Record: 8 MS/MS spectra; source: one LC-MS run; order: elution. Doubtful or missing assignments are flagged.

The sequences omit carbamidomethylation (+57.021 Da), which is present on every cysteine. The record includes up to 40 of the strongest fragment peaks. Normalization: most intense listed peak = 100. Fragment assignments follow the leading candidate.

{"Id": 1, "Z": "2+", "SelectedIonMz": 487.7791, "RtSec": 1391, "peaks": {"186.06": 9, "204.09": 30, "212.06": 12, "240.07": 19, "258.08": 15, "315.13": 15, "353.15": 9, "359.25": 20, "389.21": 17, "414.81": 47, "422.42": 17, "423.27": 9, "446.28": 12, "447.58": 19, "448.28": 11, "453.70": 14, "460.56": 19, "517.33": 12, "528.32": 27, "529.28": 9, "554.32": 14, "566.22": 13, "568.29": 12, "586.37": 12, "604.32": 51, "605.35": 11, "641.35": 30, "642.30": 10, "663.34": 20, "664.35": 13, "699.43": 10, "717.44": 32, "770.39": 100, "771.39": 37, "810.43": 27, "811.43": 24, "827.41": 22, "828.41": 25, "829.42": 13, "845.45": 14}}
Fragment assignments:
mz,ion
389.21,y3
517.33,y4
604.32,y5
717.44,y6
359.25,y6^2+
258.08,b2
699.43,b6
828.41,b7
240.07,b2-H2O
353.15,b3-H2O
568.29,b5-H2O
810.43,b7-H2O
414.81,b7^2+ or y7-H2O^2+
586.37,b5 or y5-H2O
605.35,y5 iso1
Likeliest peptide: QEISKLEK
Certainty: very strong
Modifications: none; Molecular formula: C42H75N11O15; Calculated mass: 973.5444 Da; Precursor mass error: -0.8 ppm; Source protein: Uncharacterized protein (mhp537, Q600B9)

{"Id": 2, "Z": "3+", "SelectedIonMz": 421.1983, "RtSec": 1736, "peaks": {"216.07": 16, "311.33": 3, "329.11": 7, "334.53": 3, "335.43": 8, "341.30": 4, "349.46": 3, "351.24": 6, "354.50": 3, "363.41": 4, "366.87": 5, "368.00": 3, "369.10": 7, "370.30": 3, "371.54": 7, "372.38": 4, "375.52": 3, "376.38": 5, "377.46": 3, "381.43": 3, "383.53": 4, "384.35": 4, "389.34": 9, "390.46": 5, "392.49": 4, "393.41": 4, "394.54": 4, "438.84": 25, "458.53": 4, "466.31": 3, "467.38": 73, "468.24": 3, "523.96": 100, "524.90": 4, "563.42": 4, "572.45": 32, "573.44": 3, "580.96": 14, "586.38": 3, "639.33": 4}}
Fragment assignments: none
Likeliest peptide: none found

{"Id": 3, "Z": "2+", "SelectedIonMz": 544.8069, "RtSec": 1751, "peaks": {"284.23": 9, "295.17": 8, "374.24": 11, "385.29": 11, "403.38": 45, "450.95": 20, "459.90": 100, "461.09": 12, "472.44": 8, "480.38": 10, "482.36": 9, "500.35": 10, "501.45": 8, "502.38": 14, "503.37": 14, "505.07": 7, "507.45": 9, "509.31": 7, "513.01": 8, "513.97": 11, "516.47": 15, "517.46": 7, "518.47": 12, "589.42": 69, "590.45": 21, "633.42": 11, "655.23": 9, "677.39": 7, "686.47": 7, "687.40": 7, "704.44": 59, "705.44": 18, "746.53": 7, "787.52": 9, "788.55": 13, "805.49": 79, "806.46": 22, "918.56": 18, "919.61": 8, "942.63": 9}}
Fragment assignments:
mz,ion
374.24,y3
502.38,y4
589.42,y5
295.17,y5^2+
704.44,y6
805.49,y7
403.38,y7^2+
918.56,y8
459.90,y8^2+
516.47,y9^2+
284.23,b3
385.29,b4
500.35,b5
942.63,b9
686.47,y6-H2O
482.36,b5-H2O
590.45,y5 iso1
705.44,y6 iso1
806.46,y7 iso1
919.61,y8 iso1
Likeliest peptide: GLLTDSQARK
Certainty: very strong
Modifications: none; Molecular formula: C45H81N15O16; Calculated mass: 1087.5986 Da; Precursor mass error: +0.6 ppm; Source protein: Small ribosomal subunit protein uS8 (rpsH, Q601K0)

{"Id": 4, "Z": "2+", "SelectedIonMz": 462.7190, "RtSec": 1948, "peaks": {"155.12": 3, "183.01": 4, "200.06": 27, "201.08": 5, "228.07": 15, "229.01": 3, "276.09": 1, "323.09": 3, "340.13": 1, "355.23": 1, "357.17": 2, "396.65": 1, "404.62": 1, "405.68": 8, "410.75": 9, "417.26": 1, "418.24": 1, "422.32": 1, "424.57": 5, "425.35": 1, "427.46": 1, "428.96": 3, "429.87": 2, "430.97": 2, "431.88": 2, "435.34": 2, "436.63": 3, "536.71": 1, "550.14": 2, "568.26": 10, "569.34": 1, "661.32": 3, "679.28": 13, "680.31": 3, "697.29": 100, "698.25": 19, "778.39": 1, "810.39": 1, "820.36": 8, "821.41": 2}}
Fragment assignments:
mz,ion
568.26,y4
697.29,y5
405.68,y6^2+
228.07,b2
357.17,b3
550.14,y4-H2O
679.28,y5-H2O
200.06,a2
569.34,y4 iso1
698.25,y5 iso1
Likeliest peptide: NIEEYEK
Certainty: strong
Modifications: none; Molecular formula: C40H61N9O16; Calculated mass: 923.4236 Da; Precursor mass error: -0.2 ppm; Source protein: Peptide chain release factor 1 (prfA, Q601F9)

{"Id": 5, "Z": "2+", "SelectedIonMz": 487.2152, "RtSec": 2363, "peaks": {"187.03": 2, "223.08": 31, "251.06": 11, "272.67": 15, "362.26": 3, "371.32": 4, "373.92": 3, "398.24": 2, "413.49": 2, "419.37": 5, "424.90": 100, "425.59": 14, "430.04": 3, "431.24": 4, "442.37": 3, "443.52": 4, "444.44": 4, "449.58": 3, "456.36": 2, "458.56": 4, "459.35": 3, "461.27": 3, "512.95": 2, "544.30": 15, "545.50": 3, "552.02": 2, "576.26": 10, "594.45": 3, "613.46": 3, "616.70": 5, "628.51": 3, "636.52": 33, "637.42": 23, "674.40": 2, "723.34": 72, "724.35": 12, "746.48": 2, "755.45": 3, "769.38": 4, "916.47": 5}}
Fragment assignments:
mz,ion
461.27,y4
576.26,y5
723.34,y6
362.26,y6^2+
251.06,b2
398.24,b3
223.08,a2
724.35,y6 iso1
Likeliest peptide: SYFDNAEK
Certainty: moderate

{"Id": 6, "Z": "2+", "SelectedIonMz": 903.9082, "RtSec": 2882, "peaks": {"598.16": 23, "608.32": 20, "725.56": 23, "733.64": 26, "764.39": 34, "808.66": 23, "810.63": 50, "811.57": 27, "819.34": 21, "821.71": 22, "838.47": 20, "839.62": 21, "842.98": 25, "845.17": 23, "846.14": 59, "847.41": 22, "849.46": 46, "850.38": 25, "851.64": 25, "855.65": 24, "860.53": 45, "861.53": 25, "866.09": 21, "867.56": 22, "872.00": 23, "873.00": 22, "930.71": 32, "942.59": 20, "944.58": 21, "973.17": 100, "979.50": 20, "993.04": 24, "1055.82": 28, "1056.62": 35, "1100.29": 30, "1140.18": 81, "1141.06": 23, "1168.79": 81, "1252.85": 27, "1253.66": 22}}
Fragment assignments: none
Likeliest peptide: unidentified

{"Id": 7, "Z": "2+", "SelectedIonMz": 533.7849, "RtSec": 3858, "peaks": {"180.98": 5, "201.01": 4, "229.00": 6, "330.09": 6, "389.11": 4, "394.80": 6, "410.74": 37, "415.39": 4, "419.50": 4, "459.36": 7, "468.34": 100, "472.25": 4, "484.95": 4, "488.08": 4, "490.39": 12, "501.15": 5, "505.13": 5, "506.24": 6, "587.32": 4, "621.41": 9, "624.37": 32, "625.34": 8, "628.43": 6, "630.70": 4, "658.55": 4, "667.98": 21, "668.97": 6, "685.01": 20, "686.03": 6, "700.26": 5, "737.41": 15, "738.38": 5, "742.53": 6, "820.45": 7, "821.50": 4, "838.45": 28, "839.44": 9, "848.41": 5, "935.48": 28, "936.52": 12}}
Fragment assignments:
mz,ion
624.37,y5
737.41,y6
838.45,y7
935.48,y8
468.34,y8^2+
229.00,b2
330.09,b3
506.24,y4-NH3
820.45,y7-H2O
410.74,y7-H2O^2+
201.01,a2
625.34,y5 iso1
738.38,y6 iso1
839.44,y7 iso1
936.52,y8 iso1
Likeliest peptide: MPTLTNYVK
Certainty: strong
Modifications: none; Molecular formula: C48H79N11O14S; Calculated mass: 1065.5529 Da; Precursor mass error: +2.2 ppm; Source protein: Uncharacterized protein (mhp535, Q600C1)

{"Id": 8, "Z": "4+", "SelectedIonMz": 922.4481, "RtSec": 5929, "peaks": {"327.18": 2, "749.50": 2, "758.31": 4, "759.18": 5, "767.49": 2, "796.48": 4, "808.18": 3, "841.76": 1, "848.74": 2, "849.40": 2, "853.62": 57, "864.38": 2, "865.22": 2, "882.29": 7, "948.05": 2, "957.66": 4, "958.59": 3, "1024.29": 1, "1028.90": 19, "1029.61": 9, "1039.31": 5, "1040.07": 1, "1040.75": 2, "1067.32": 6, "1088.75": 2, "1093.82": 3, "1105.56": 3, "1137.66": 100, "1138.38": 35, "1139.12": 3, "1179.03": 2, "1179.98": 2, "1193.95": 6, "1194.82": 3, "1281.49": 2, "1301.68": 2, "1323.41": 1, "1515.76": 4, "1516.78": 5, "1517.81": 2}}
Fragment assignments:
mz,ion
1515.76,y11
808.18,y12^2+
957.66,y15^2+
1088.75,y17^2+
1193.95,y19^2+
1028.90,y25^3+
1137.66,y28^3+
1029.61,y16-H2O^2+
Likeliest peptide: YNPNDPLDDEKPLVYSVIVPHYYYGYYVYK
Certainty: strong
Modifications: none; Molecular formula: C178H244N36O50; Calculated mass: 3685.7657 Da; Precursor mass error: -0.7 ppm; Source protein: Oligopeptidase F (pepF, Q600D5)

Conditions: Organisms in this study: Mesomycoplasma hyopneumoniae 232 and Mycoplasma feriruminatoris. Sample conditions: strain: 232; material: cells; medium: Hayflick medium without glucose with 0.5% sodium pyruvate; time: 48 h growth. The proteins were cleaved with trypsin. Fragmentation: CID; instrument: LTQ Orbitrap Velos. Fragment m/z values are accurate only to about 0.5.